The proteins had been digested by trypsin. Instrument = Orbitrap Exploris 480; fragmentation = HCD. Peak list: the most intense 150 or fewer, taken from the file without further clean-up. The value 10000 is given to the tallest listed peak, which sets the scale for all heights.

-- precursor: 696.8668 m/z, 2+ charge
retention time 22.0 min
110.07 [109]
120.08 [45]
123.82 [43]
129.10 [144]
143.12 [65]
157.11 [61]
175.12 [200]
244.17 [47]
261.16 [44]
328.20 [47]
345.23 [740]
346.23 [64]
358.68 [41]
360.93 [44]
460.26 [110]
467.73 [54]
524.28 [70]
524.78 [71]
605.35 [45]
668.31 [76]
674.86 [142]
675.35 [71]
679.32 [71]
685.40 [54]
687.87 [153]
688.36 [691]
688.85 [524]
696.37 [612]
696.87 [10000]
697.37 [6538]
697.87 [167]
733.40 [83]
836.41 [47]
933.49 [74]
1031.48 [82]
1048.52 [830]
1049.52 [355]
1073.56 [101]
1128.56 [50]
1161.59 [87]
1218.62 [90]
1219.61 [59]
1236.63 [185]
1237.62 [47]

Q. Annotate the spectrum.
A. 175.12 is y1 +R, 345.23 is y3 +LG, 460.26 is y4 +D, 1073.56 is y10, 1236.63 is y11 +Y, 605.35 is b5, 733.40 is b6 +Q, 933.49 is b8 +AE, 1048.52 is b9 +D, 1161.59 is b10 +L, 1218.62 is b11 +G, 157.11 is y1-H2O, 328.20 is y3-NH3, 1031.48 is b9-NH3, 687.87 is precursor-H2O++, 688.36 is precursor-NH3++, 696.87 is precursor++, 346.23 is y3 13C, 688.85 is precursor-NH3++ 13C, 697.37 is precursor++ 13C, 697.87 is precursor++ 13C2, 1049.52 is b9 13C

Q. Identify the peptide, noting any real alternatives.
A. RYTLAQAEDLGR (99%)

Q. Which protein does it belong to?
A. Methyltransferase (C3Y92_09650, A0A4V0YQU0, Solidesulfovibrio carbinolicus), residues 164 to 175.